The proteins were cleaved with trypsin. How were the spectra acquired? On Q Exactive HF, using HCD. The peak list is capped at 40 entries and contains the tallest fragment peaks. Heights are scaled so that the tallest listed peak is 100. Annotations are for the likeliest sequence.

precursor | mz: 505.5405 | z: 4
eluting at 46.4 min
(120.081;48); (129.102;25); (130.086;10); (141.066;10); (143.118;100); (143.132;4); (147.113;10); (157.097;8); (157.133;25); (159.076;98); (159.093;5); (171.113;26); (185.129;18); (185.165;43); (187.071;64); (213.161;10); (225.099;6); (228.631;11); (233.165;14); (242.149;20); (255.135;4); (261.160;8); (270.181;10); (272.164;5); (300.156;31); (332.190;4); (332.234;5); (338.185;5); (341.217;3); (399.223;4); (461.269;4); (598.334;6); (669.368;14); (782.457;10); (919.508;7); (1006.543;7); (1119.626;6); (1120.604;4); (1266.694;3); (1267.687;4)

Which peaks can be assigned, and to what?
143.118 is int. GI-28 | 159.076 is a2 | 187.071 is b2 | 120.081 is F immonium | 185.165 is int. LV-28 | 300.156 is b3 | 171.113 is int. GI | 157.133 is int. AL-28 | 129.102 is y1-18 | 242.149 is int. GIA | 185.129 is int. AL | 233.165 is int. LF-28 | 669.368 is y6 | 270.181 is int. LVG | 130.086 is y1-17 | 147.113 is y1 | 213.161 is int. LV | 782.457 is y7 | 157.097 is int. VG | 261.160 is int. LF | 1006.543 is y9 | 919.508 is y8 | 598.334 is y5 | 1119.626 is y10 | 225.099 is int. SH | 272.164 is a3 | 338.185 is int. LSH | 1267.687 is y11+i | 399.223 is b4 | 461.269 is y4 | 1266.694 is y11 | 341.217 is int. ALVG

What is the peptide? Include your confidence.
DALVGIALFLSHLAHEGKK
Assignment confidence: near certain, 99%
Not ruled out: none

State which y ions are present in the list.
y1, y4, y5, y6, y7, y8, y9, y10 and y11.

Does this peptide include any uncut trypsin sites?
Cleavage was missed after K18, for a total of 1.